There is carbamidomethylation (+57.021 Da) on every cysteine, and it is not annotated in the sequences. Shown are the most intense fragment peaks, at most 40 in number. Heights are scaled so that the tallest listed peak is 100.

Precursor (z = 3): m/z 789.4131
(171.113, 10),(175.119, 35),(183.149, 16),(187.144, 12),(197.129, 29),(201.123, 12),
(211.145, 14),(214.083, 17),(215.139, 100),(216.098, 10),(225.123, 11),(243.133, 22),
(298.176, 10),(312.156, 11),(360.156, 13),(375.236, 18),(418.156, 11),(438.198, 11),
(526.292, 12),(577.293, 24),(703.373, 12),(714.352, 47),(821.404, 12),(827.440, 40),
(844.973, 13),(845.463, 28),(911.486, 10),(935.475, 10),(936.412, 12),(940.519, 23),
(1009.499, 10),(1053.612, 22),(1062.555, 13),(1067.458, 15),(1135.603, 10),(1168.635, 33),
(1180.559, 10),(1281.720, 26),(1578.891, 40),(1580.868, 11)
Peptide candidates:
  EISGSADQPSLLDLLLHSDLSR, 99%
Calculated mass: 2365.2125 Da | Backbone bonds with an ion: 12 of 21 | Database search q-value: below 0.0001 | From protein: ATP/GTP binding protein (FRAAL1710, Q0RQ14) | Location: 134-155 | Observed mass: 2365.217 Da
Fragment annotation: 175.119: y1; 201.123: IS internal; 215.139: a2; 216.098: GSA internal; 225.123: b2-H2O; 243.133: b2; 298.176: PSL internal; 312.156: b3-H2O; 375.236: y3; 526.292: PSLLD internal; 577.293: y5; 714.352: y6; 827.440: y7; 844.973: y15-H2O²⁺; 845.463: y15-NH3²⁺; 911.486: y16²⁺; 940.519: y8; 1053.612: y9; 1062.555: y20²⁺; 1168.635: y10; 1281.720: y11; 1578.891: y14

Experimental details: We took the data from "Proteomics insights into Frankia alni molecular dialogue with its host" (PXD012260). Species: Frankia alni ACN14a. Sample details: strain: ACN14a. Proteins were proteolysed with trypsin. The peptides were measured on Q Exactive.